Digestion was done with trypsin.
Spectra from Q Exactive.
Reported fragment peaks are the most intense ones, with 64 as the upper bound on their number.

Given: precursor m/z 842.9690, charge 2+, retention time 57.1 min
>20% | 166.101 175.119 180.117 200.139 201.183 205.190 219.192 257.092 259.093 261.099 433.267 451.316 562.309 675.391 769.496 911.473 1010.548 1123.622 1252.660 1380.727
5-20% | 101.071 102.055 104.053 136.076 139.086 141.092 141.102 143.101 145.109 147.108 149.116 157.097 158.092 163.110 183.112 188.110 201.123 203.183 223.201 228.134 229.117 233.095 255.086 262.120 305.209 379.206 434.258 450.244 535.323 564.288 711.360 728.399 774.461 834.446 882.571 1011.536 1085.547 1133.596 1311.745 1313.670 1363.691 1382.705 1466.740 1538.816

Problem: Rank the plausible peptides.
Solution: [iTRAQ8plex]-QEIVSLFNAFGR
Reliability: 99%
Other candidates: -

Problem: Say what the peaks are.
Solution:
Imm-Q 101.071
Imm-E 102.055
y1-NH3 158.092
y1 175.119
y3 379.206
b1 433.267
y4 450.244
b2 562.309
y5 564.288
b3 675.391
y6 711.360
b4 774.461
precursor-NH3++ 834.446
y8 911.473
y9 1010.548
y10 1123.622
y11 1252.660